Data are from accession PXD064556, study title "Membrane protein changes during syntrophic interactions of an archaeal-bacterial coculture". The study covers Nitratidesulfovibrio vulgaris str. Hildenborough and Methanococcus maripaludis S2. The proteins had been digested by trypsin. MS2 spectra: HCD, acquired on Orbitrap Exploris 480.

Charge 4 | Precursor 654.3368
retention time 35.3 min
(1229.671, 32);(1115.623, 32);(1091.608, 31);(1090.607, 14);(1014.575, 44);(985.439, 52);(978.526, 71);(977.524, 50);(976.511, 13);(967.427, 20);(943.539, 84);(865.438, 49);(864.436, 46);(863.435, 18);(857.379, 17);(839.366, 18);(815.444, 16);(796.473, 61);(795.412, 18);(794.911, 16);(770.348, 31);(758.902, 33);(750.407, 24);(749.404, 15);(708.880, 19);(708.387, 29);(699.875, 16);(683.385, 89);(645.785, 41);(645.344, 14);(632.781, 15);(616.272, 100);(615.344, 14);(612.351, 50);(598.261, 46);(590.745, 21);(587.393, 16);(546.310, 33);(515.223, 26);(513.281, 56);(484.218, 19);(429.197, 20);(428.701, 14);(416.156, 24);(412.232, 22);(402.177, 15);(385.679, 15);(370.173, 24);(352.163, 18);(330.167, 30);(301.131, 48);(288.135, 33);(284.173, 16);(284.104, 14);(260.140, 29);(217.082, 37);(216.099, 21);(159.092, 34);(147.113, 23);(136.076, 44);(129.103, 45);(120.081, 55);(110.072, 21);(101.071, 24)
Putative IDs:
1. YHDVTPGSQITWNTAFLAVTGAHK: 0.99
Modifications: none
Chemical formula: C119H176N32O35
Monoisotopic mass: 2613.2976 Da
Precursor error: +7.8 ppm
Intensity explained: 67%
Cleavages seen: 19 of 23
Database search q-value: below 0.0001
Taxon: Nitratidesulfovibrio vulgaris
Measured neutral mass: 2613.318 Da
Order not shown by the fragments: Y1-H2, P6-G7, T11-W12, G21-A22
Interpreted peaks:
(1229.671, 32) <y12>;(1115.623, 32) <y11>;(1091.608, 31) <?>;(1090.607, 14) <?>;(1014.575, 44) <y10>;(985.439, 52) <b9>;(978.526, 71) <?>;(977.524, 50) <?>;(976.511, 13) <?>;(967.427, 20) <b9-H2O>;(943.539, 84) <y9>;(865.438, 49) <?>;(864.436, 46) <?>;(863.435, 18) <?>;(857.379, 17) <b8>;(839.366, 18) <b8-H2O>;(815.444, 16) <y15 2+>;(796.473, 61) <y8>;(795.412, 18) <?>;(794.911, 16) <?>;(770.348, 31) <b7>;(758.902, 33) <y14 2+>;(750.407, 24) <?>;(749.404, 15) <?>;(708.880, 19) <?>;(708.387, 29) <?>;(699.875, 16) <?>;(683.385, 89) <y7>;(645.785, 41) <?>;(645.344, 14) <?>;(632.781, 15) <?>;(616.272, 100) <b5>;(615.344, 14) <y12 2+>;(612.351, 50) <y6>;(598.261, 46) <b5-H2O>;(590.745, 21) <?>;(587.393, 16) <?>;(546.310, 33) <?>;(515.223, 26) <b4>;(513.281, 56) <y5>;(484.218, 19) <b9-H2O 2+>;(429.197, 20) <b8 2+>;(428.701, 14) <?>;(416.156, 24) <b3>;(412.232, 22) <y4>;(402.177, 15) <internal TWN>;(385.679, 15) <b7 2+>;(370.173, 24) <internal PGSQ>;(352.163, 18) <internal HDV>;(330.167, 30) <?>;(301.131, 48) <b2>;(288.135, 33) <internal TW>;(284.173, 16) <y2>;(284.104, 14) <?>;(260.140, 29) <internal TW-CO>;(217.082, 37) <?>;(216.099, 21) <internal SQ>;(159.092, 34) <imm. W>;(147.113, 23) <y1>;(136.076, 44) <imm. Y>;(129.103, 45) <y1-H2O>;(120.081, 55) <imm. F>;(110.072, 21) <imm. H>;(101.071, 24) <imm. Q>